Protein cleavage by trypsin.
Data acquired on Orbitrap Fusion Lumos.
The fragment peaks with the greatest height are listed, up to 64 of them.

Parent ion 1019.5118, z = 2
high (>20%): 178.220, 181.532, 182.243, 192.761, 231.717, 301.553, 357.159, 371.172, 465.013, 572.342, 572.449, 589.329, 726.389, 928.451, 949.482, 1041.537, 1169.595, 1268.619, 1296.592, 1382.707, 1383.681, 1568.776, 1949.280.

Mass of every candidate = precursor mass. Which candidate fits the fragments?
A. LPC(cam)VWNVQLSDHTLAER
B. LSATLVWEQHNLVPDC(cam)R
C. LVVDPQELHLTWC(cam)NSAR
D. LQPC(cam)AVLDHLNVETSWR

A, LPC(cam)VWNVQLSDHTLAER. b and y ions matched to peaks: 8 for A, 0 for B, 0 for C and 0 for D.

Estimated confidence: 0.99
Identified fragments: y10+ at 1169.595 | y13+ at 1568.776 | y12+ at 1382.707 | y6+ at 726.389 | b3+ at 371.172 | PC(cam)V internal at 357.159 | y8+ at 928.451 | y9+ at 1041.537 | y5+ at 589.329